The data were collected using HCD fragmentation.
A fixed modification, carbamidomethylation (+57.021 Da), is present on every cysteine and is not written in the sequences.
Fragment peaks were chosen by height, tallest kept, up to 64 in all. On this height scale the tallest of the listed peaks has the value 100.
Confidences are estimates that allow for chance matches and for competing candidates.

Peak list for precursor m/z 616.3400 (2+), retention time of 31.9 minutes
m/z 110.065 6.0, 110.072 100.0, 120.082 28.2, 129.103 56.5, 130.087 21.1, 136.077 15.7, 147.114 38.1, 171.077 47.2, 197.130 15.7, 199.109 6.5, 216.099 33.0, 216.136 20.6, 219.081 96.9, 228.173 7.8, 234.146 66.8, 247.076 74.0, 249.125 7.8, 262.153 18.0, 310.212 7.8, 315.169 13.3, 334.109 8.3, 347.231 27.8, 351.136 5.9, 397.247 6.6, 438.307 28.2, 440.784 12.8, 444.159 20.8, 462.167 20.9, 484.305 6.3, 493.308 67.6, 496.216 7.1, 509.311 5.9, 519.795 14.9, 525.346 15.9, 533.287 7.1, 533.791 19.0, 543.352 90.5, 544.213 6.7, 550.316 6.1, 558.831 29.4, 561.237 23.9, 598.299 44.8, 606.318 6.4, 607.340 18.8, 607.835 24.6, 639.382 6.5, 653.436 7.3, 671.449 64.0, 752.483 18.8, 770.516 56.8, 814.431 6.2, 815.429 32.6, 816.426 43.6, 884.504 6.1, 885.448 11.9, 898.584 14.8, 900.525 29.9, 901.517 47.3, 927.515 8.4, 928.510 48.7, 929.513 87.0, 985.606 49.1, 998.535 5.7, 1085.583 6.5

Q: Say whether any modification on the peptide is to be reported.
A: No, nothing to report.

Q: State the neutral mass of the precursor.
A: 1230.665 Da. Working: subtract the proton mass 1.00728 from the m/z, then multiply by 2.

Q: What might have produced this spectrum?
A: DMSQVKPVLSK, 0.99

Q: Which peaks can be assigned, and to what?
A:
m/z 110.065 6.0 ?, 110.072 100.0 ?, 120.082 28.2 ?, 129.103 56.5 y1-H2O, 130.087 21.1 y1-NH3, 136.077 15.7 ?, 147.114 38.1 y1, 171.077 47.2 ?, 197.130 15.7 int. PV, 199.109 6.5 ?, 216.099 33.0 int. SQ, 216.136 20.6 y2-H2O, 219.081 96.9 a2, 228.173 7.8 int. VK, 234.146 66.8 y2, 247.076 74.0 b2, 249.125 7.8 ?, 262.153 18.0 ?, 310.212 7.8 int. PVL, 315.169 13.3 int. SQV, 334.109 8.3 b3, 347.231 27.8 y3, 351.136 5.9 ?, 397.247 6.6 int. PVLS, 438.307 28.2 int. KPVL, 440.784 12.8 y8-H2O(2+), 444.159 20.8 b4-H2O, 462.167 20.9 b4, 484.305 6.3 y9-H2O(2+), 493.308 67.6 y9(2+), 496.216 7.1 ?, 509.311 5.9 ?, 519.795 14.9 ?, 525.346 15.9 y5-H2O, 533.287 7.1 ?, 533.791 19.0 ?, 543.352 90.5 y5, 544.213 6.7 b5-NH3, 550.316 6.1 y10-NH3(2+), 558.831 29.4 y10(2+), 561.237 23.9 b5, 598.299 44.8 ?, 606.318 6.4 ?, 607.340 18.8 p-H2O(2+), 607.835 24.6 p-NH3(2+), 639.382 6.5 ?, 653.436 7.3 y6-H2O, 671.449 64.0 y6, 752.483 18.8 ?, 770.516 56.8 y7, 814.431 6.2 ?, 815.429 32.6 ?, 816.426 43.6 ?, 884.504 6.1 ?, 885.448 11.9 b8, 898.584 14.8 y8, 900.525 29.9 ?, 901.517 47.3 ?, 927.515 8.4 ?, 928.510 48.7 ?, 929.513 87.0 ?, 985.606 49.1 y9, 998.535 5.7 b9, 1085.583 6.5 b10

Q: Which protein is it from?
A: C-Jun-amino-terminal kinase-interacting protein 3 (MAPK8IP3, Q9UPT6), residues 1310 to 1320.

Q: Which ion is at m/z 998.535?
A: The identity of the m/z 998.535 peak is b9: the first 9 residues (DMSQVKPVL), charge 1+.